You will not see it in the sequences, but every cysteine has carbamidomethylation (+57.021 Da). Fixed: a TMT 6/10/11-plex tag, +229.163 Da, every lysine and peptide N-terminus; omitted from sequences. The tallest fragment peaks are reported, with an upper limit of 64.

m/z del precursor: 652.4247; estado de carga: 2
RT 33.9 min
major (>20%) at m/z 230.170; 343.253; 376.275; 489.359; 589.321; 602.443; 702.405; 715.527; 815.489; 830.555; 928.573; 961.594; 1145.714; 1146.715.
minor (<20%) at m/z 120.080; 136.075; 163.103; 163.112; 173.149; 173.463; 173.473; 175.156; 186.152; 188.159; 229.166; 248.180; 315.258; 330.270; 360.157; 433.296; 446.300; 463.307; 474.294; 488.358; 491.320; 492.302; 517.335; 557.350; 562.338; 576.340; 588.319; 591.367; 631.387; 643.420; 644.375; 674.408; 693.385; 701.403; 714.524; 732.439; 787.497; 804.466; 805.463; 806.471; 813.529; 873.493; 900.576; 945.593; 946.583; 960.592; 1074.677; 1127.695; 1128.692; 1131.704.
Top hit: LMDILLK (0.65) or IMDLLLK (0.35)
I/L variants: identical fragment masses.
Explained peaks for the first candidate:
ion	m/z
whole tag	230.170
a1+	315.258
b1+	343.253
MDI internal	360.157
y1+	376.275
a2+	446.300
b2+	474.294
y2+	489.359
b3+	589.321
y3+	602.443
prec-H2O++	643.420
a4+	674.408
b4+	702.405
y4+	715.527
a5+	787.497
y5-NH3+	813.529
b5+	815.489
y5+	830.555
a6+	900.576
b6+	928.573
y6+	961.594

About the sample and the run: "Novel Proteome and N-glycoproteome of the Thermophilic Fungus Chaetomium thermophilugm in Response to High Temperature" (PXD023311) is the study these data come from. The specimen is from Thermochaetoides thermophila. The sample: strain: CGMCC 3.17990; material: mycelium; medium: CCM medium; time: 3 days growth; temperature: 30, 50 and 55 °C mixed in one TMT set; fraction: 5. The protease used was trypsin. Instrument: Q Exactive Plus; fragmentation: HCD.